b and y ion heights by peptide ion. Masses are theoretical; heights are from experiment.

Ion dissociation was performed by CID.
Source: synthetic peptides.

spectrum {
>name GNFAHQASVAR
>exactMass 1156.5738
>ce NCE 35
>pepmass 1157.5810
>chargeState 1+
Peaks
[345.224, 2] "y3"; [390.177, 2] "b4"; [432.257, 4] "y4"; [503.294, 7] "y5"; [527.236, 28] "b5"; [631.352, 8] "y6"; [655.295, 55] "b6"; [726.332, 65] "b7"
[768.411, 18] "y7"; [813.364, 29] "b8"; [839.448, 15] "y8"; [912.432, 62] "b9"; [983.469, 100] "b10"; [986.517, 16] "y9"; [1100.560, 3] "y10"
}

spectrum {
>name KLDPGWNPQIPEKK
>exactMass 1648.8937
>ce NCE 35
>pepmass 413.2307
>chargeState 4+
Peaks
[121.597, 1] "b2²⁺"; [138.108, 1] "y2²⁺"; [147.113, 1] "y1"; [179.110, 1] "b3²⁺"; [202.629, 1] "y3²⁺"; [205.467, 1] "y5³⁺"; [227.637, 5] "b4²⁺"; [242.186, 4] "b2"
[248.153, 1] "y6³⁺"; [251.155, 2] "y4²⁺"; [256.147, 12] "b5²⁺"; [275.208, 3] "y2"; [307.697, 13] "y5²⁺"; [349.187, 38] "b6²⁺"; [357.213, 29] "b3"; [371.727, 1] "y6²⁺"
[380.545, 21] "y9³⁺"; [399.552, 3] "y10³⁺"; [404.250, 3] "y3"; [406.208, 2] "b7²⁺"; [420.253, 86] "y7²⁺"; [454.266, 3] "b4"; [470.245, 2] "y12³⁺"; [477.274, 100] "y8²⁺"
[501.937, 13] "b13³⁺"; [511.287, 25] "b5"; [518.764, 1] "b9²⁺"; [570.314, 25] "y9²⁺"; [575.306, 1] "b10²⁺"; [598.825, 2] "y10²⁺"; [614.387, 2] "y5"; [647.351, 1] "y11²⁺"
[688.354, 1] "b12²⁺"; [697.367, 5] "b6"; [742.446, 1] "y6"; [761.407, 1] "y13²⁺"; [811.410, 1] "b7"; [839.499, 1] "y7"; [908.462, 1] "b8"; [953.541, 1] "y8"
[1036.521, 1] "b9"; [1149.605, 1] "b10"
}

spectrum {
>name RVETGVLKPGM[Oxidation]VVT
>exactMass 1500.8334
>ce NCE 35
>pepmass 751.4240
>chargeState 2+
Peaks
[219.134, 1] "y2"; [256.177, 1] "b2"; [318.202, 1] "y3"; [374.207, 1] "y7²⁺"; [378.224, 1] "b7²⁺"; [385.219, 6] "b3"; [442.272, 1] "b8²⁺"; [465.238, 4] "y4"
[480.283, 1] "y9²⁺"; [486.267, 2] "b4"; [490.798, 1] "b9²⁺"; [519.309, 2] "b10²⁺"; [522.259, 1] "y5"; [543.289, 3] "b5"; [592.826, 1] "b11²⁺"; [619.312, 36] "y6"
[642.357, 28] "b6"; [642.361, 28] "b12²⁺"; [691.895, 31] "b13²⁺"; [755.441, 34] "b7"; [860.491, 2] "y8"; [883.536, 100] "b8"; [959.559, 1] "y9"; [980.589, 1] "b9"
[1016.581, 1] "y10"; [1037.610, 3] "b10"; [1117.629, 3] "y11"; [1184.646, 1] "b11"; [1246.671, 1] "y12"; [1283.714, 1] "b12"; [1345.740, 1] "y13"; [1382.782, 1] "b13"
}

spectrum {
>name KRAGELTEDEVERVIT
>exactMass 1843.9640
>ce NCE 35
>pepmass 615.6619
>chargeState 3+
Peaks
[233.150, 2] "y2"; [271.656, 1] "b5²⁺"; [285.203, 1] "b2"; [328.198, 1] "b6²⁺"; [332.218, 1] "y3"; [356.240, 1] "b3"; [378.722, 3] "b7²⁺"; [413.262, 1] "b4"
[423.240, 1] "y7²⁺"; [443.243, 5] "b8²⁺"; [488.319, 4] "y4"; [500.757, 11] "b9²⁺"; [542.305, 3] "b5"; [545.275, 1] "y9²⁺"; [565.278, 12] "b10²⁺"; [655.389, 2] "b6"
[679.333, 6] "b12²⁺"; [716.430, 8] "y6"; [745.373, 1] "y13²⁺"; [756.436, 2] "b7"; [757.384, 11] "b13²⁺"; [806.918, 100] "b14²⁺"; [845.473, 4] "y7"; [858.942, 1] "y15²⁺"
[863.460, 32] "b15²⁺"; [885.479, 2] "b8"; [960.500, 5] "y8"; [1000.506, 1] "b9"; [1089.542, 1] "y9"; [1129.548, 1] "b10"; [1190.590, 1] "y10"; [1303.674, 1] "y11"
[1357.659, 1] "b12"
}

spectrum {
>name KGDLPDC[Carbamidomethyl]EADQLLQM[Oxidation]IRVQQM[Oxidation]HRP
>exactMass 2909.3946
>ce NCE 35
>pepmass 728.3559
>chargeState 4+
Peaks
[205.119, 1] "y3²⁺"; [256.147, 1] "b5²⁺"; [271.466, 1] "y6³⁺"; [272.172, 1] "y2"; [301.151, 2] "b3"; [304.489, 1] "y7³⁺"; [356.522, 1] "y8³⁺"; [394.217, 1] "y9³⁺"
[406.695, 1] "y6²⁺"; [409.231, 1] "y3"; [414.235, 14] "b4"; [443.229, 2] "y10³⁺"; [456.229, 2] "y7²⁺"; [458.197, 2] "b8²⁺"; [485.915, 7] "y11³⁺"; [493.716, 4] "b9²⁺"
[511.287, 4] "b5"; [523.610, 5] "y12³⁺"; [534.280, 11] "y8²⁺"; [551.229, 10] "b10²⁺"; [556.266, 4] "y4"; [561.305, 6] "y13³⁺"; [590.822, 22] "y9²⁺"; [603.991, 6] "y14³⁺"
[615.259, 24] "b11²⁺"; [626.314, 10] "b6"; [642.333, 12] "y15³⁺"; [664.340, 41] "y10²⁺"; [667.324, 5] "b17³⁺"; [671.801, 21] "b12²⁺"; [684.325, 9] "y5"; [700.347, 21] "b18³⁺"
[709.026, 8] "y17³⁺"; [728.343, 1] "b13²⁺"; [728.369, 1] "y11²⁺"; [762.370, 5] "y18³⁺"; [784.911, 100] "y12²⁺"; [786.345, 43] "b7"; [792.372, 4] "b14²⁺"; [812.383, 5] "y6"
[833.063, 17] "y20³⁺"; [834.731, 5] "b21³⁺"; [841.453, 38] "y13²⁺"; [865.890, 7] "b15²⁺"; [880.417, 6] "b22³⁺"; [905.482, 16] "y14²⁺"; [911.452, 4] "y7"; [915.388, 15] "b8"
[922.432, 8] "b16²⁺"; [928.107, 20] "y23³⁺"; [932.451, 10] "b23³⁺"; [962.996, 23] "y15²⁺"; [986.425, 12] "b9"; [998.514, 10] "y16²⁺"; [1000.482, 4] "b17²⁺"; [1050.017, 1] "b18²⁺"
[1063.036, 1] "y17²⁺"; [1067.553, 1] "y8"; [1101.452, 8] "b10"; [1180.637, 1] "y9"; [1200.564, 1] "y19²⁺"; [1229.510, 8] "b11"; [1249.091, 1] "y20²⁺"; [1251.593, 1] "b21²⁺"
[1305.633, 1] "y21²⁺"; [1320.122, 1] "b22²⁺"; [1327.672, 2] "y10"; [1342.594, 4] "b12"; [1455.678, 1] "b13"; [1455.731, 1] "y11"; [1583.737, 1] "b14"; [1681.899, 1] "y13"
[1730.772, 1] "b15"
}

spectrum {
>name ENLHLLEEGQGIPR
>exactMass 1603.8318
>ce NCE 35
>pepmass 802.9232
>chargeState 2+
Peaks
[244.093, 1] "b2"; [272.172, 29] "y2"; [357.177, 2] "b3"; [385.256, 4] "y3"; [425.227, 1] "b7²⁺"; [442.277, 12] "y4"; [443.225, 2] "y8²⁺"; [494.236, 20] "b4"
[518.259, 1] "b9²⁺"; [556.309, 2] "y10²⁺"; [570.336, 6] "y5"; [582.288, 2] "b10²⁺"; [607.320, 43] "b5"; [610.799, 2] "b11²⁺"; [624.838, 48] "y11²⁺"; [627.357, 30] "y6"
[667.341, 1] "b12²⁺"; [681.380, 17] "y12²⁺"; [720.404, 28] "b6"; [738.402, 85] "y13²⁺"; [756.400, 36] "y7"; [849.446, 17] "b7"; [885.442, 61] "y8"; [978.489, 17] "b8"
[998.527, 100] "y9"; [1035.510, 4] "b9"; [1111.611, 57] "y10"; [1163.569, 10] "b10"; [1220.591, 7] "b11"; [1248.670, 13] "y11"; [1333.675, 42] "b12"; [1361.754, 1] "y12"
[1430.727, 2] "b13"; [1475.797, 1] "y13"
}

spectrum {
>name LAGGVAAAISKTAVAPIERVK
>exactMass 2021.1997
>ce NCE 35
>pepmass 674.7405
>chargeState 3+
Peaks
[242.150, 1] "b3"; [246.181, 1] "y2"; [266.166, 1] "y4²⁺"; [299.171, 2] "b4"; [322.708, 1] "y5²⁺"; [398.240, 4] "b5"; [402.282, 2] "y3"; [406.753, 5] "y7²⁺"
[456.287, 2] "y8²⁺"; [469.277, 2] "b6"; [470.285, 1] "b11²⁺"; [491.806, 1] "y9²⁺"; [531.325, 2] "y4"; [540.314, 5] "b7"; [542.330, 4] "y10²⁺"; [556.327, 5] "b13²⁺"
[605.861, 3] "b14²⁺"; [606.377, 3] "y11²⁺"; [611.351, 5] "b8"; [641.380, 2] "b15²⁺"; [644.409, 3] "y5"; [649.893, 2] "y12²⁺"; [706.435, 8] "y13²⁺"; [724.435, 3] "b9"
[741.462, 41] "y6"; [741.954, 41] "y14²⁺"; [746.448, 1] "b17²⁺"; [777.472, 13] "y15²⁺"; [811.467, 2] "b10"; [812.991, 100] "y16²⁺"; [862.525, 12] "y17²⁺"; [889.020, 2] "b19²⁺"
[891.036, 9] "y18²⁺"; [911.567, 7] "y8"; [919.547, 89] "y19²⁺"; [938.554, 3] "b20²⁺"; [939.562, 2] "b11"; [955.065, 19] "y20²⁺"; [982.604, 1] "y9"; [1040.610, 1] "b12"
[1083.652, 2] "y10"; [1111.647, 2] "b13"; [1210.715, 2] "b14"; [1211.747, 1] "y11"; [1281.753, 3] "b15"; [1298.779, 1] "y12"; [1411.863, 1] "y13"; [1553.937, 1] "y15"
}

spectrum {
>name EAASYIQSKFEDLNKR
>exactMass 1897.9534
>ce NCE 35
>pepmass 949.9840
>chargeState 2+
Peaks
[272.124, 1] "b3"; [303.214, 2] "y2"; [359.156, 1] "b4"; [417.257, 7] "y3"; [489.748, 1] "b9²⁺"; [522.219, 9] "b5"; [525.291, 1] "y8²⁺"; [530.341, 88] "y4"
[563.282, 1] "b10²⁺"; [568.807, 5] "y9²⁺"; [632.836, 7] "y10²⁺"; [635.304, 8] "b6"; [645.368, 39] "y5"; [689.378, 26] "y11²⁺"; [763.362, 8] "b7"; [770.910, 22] "y12²⁺"
[774.410, 35] "y6"; [814.426, 29] "y13²⁺"; [849.944, 45] "y14²⁺"; [850.394, 45] "b8"; [862.928, 2] "b15²⁺"; [885.463, 33] "y15²⁺"; [921.479, 96] "y7"; [978.489, 5] "b9"
[1049.574, 41] "y8"; [1125.557, 12] "b10"; [1136.606, 100] "y9"; [1254.600, 21] "b11"; [1264.664, 83] "y10"; [1369.627, 52] "b12"; [1377.749, 41] "y11"; [1482.711, 4] "b13"
[1540.812, 9] "y12"; [1596.754, 6] "b14"; [1627.844, 5] "y13"; [1698.881, 1] "y14"; [1724.849, 27] "b15"
}

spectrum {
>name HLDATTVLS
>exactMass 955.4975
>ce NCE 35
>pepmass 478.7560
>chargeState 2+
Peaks
[219.111, 8] "b4²⁺"; [219.134, 8] "y2"; [251.150, 1] "b2"; [318.202, 1] "y3"; [320.158, 1] "b6²⁺"; [366.177, 1] "b3"; [369.693, 12] "b7²⁺"; [419.250, 1] "y4"
[426.235, 100] "b8²⁺"; [437.214, 1] "b4"; [520.298, 1] "y5"; [538.262, 1] "b5"; [591.335, 1] "y6"; [639.310, 2] "b6"; [706.362, 1] "y7"; [738.378, 27] "b7"
[851.462, 3] "b8"
}

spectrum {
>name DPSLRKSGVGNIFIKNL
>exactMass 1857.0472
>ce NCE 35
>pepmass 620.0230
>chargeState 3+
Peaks
[213.087, 2] "b2"; [244.166, 2] "y4²⁺"; [246.145, 15] "y2"; [285.156, 1] "b5²⁺"; [300.119, 2] "b3"; [349.203, 1] "b6²⁺"; [374.240, 10] "y3"; [374.242, 10] "y6²⁺"
[392.719, 2] "b7²⁺"; [413.203, 8] "b4"; [421.230, 1] "b8²⁺"; [431.263, 1] "y7²⁺"; [459.774, 2] "y8²⁺"; [470.764, 4] "b9²⁺"; [487.324, 8] "y4"; [499.275, 8] "b10²⁺"
[509.308, 1] "y9²⁺"; [537.819, 14] "y10²⁺"; [556.296, 7] "b11²⁺"; [569.304, 4] "b5"; [612.838, 6] "b12²⁺"; [634.392, 17] "y5"; [645.382, 2] "y12²⁺"; [686.373, 27] "b13²⁺"
[697.399, 5] "b6"; [723.433, 3] "y13²⁺"; [742.915, 57] "b14²⁺"; [747.476, 5] "y6"; [779.975, 6] "y14²⁺"; [784.431, 2] "b7"; [806.962, 100] "b15²⁺"; [823.491, 9] "y15²⁺"
[841.453, 3] "b8"; [861.519, 2] "y7"; [863.984, 16] "b16²⁺"; [872.017, 2] "y16²⁺"; [918.541, 4] "y8"; [940.521, 4] "b9"; [997.543, 2] "b10"; [1017.609, 1] "y9"
[1074.631, 1] "y10"; [1111.585, 1] "b11"; [1161.663, 1] "y11"; [1224.670, 1] "b12"; [1371.738, 1] "b13"; [1484.822, 1] "b14"
}

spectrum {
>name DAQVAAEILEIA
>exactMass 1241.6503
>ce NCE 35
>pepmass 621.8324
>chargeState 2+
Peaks
[187.071, 3] "b2"; [203.139, 14] "y2"; [315.130, 11] "b3"; [332.182, 10] "y3"; [414.198, 19] "b4"; [445.266, 24] "y4"; [485.235, 32] "b5"; [556.273, 87] "b6"
[558.350, 37] "y5"; [685.315, 40] "b7"; [687.392, 74] "y6"; [758.429, 28] "y7"; [798.399, 43] "b8"; [829.467, 25] "y8"; [911.483, 37] "b9"; [928.535, 9] "y9"
[1040.526, 100] "b10"; [1056.594, 4] "y10"; [1127.631, 1] "y11"; [1153.610, 7] "b11"
}

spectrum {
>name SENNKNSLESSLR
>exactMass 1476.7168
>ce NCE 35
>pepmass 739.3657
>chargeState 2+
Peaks
[217.082, 1] "b2"; [288.203, 3] "y2"; [331.125, 3] "b3"; [344.156, 1] "b6²⁺"; [375.235, 6] "y3"; [396.217, 1] "y7²⁺"; [444.215, 1] "b8²⁺"; [445.168, 8] "b4"
[453.238, 1] "y8²⁺"; [462.267, 37] "y4"; [508.736, 1] "b9²⁺"; [517.285, 5] "y9²⁺"; [573.263, 6] "b5"; [574.307, 8] "y10²⁺"; [591.310, 27] "y5"; [595.768, 1] "b11²⁺"
[631.328, 51] "y11²⁺"; [652.310, 2] "b12²⁺"; [687.306, 15] "b6"; [695.850, 3] "y12²⁺"; [704.394, 22] "y6"; [774.338, 5] "b7"; [791.426, 48] "y7"; [887.422, 8] "b8"
[905.469, 100] "y8"; [1016.464, 11] "b9"; [1033.564, 18] "y9"; [1103.496, 2] "b10"; [1147.607, 7] "y10"; [1190.528, 2] "b11"; [1261.650, 3] "y11"; [1303.612, 3] "b12"
}

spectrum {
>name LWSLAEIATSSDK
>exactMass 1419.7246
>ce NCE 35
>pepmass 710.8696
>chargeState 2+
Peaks
[262.140, 2] "y2"; [300.171, 30] "b2"; [349.172, 9] "y3"; [387.203, 10] "b3"; [425.711, 1] "y8²⁺"; [436.204, 21] "y4"; [461.230, 1] "y9²⁺"; [500.287, 4] "b4"
[537.251, 41] "y5"; [561.288, 2] "y11²⁺"; [571.324, 9] "b5"; [608.289, 42] "y6"; [654.328, 8] "y12²⁺"; [700.366, 11] "b6"; [721.373, 24] "y7"; [813.451, 14] "b7"
[850.415, 46] "y8"; [884.488, 16] "b8"; [921.452, 53] "y9"; [985.535, 10] "b9"; [1034.536, 17] "y10"; [1072.567, 3] "b10"; [1121.568, 100] "y11"; [1159.599, 1] "b11"
[1274.626, 2] "b12"; [1307.648, 1] "y12"
}